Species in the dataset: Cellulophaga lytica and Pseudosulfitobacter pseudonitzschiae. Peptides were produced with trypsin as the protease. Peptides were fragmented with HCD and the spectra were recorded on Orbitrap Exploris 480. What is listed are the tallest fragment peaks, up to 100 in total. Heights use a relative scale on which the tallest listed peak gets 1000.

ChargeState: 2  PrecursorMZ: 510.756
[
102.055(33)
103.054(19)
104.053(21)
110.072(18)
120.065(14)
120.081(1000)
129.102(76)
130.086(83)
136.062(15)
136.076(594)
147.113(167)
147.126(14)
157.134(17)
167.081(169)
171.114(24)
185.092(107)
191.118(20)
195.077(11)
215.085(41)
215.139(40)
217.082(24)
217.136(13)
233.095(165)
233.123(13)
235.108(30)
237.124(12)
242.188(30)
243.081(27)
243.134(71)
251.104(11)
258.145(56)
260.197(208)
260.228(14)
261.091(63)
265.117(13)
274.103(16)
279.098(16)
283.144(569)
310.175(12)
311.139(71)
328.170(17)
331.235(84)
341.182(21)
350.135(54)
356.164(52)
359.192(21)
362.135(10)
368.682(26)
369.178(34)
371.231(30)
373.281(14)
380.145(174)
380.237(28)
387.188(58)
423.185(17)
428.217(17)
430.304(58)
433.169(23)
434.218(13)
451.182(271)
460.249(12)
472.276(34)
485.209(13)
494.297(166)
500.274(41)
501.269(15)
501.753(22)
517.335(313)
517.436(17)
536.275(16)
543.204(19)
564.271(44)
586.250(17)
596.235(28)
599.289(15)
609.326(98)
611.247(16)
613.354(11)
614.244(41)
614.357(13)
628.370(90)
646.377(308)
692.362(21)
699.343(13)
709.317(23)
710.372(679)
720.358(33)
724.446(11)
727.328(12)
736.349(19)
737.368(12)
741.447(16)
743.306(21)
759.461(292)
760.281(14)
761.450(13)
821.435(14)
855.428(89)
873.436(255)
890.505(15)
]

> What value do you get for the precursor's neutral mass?
Multiplying (m/z − 1.00728) by 2 gives a neutral mass of 1019.497 Da.

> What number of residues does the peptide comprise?
Residue count: 8.

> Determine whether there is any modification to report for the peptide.
The answer is no.

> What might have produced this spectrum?
1) FYTDYAIK: almost certain, 99%

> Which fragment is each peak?
120.081 [F immonium], 129.102 [y1-H2O], 130.086 [y1-NH3], 136.076 [Y immonium], 147.113 [y1], 217.082 [internal TD], 235.108 [internal YA], 237.124 [internal YT-CO], 242.188 [y2-H2O], 251.104 [internal DY-CO], 260.197 [y2], 265.117 [internal YT], 279.098 [internal DY], 283.144 [a2], 311.139 [b2], 331.235 [y3], 350.135 [internal DYA], 362.135 [internal YTD-H2O], 380.145 [internal YTD], 428.217 [y7-H2O^2+], 451.182 [internal TDYA], 494.297 [y4], 501.753 [parent-H2O^2+], 543.204 [internal YTDY], 609.326 [y5], 692.362 [y6-H2O], 710.372 [y6], 743.306 [b6-H2O], 855.428 [y7-H2O], 873.436 [y7]
Probable second peptide in the scan: EMLESGIIK, 2+, precursor 510.28. Ions: 261.091 [b2], 373.281 [y3], 430.304 [y4], 517.335 [y5], 646.377 [y6], 759.461 [y7], 890.505 [y8]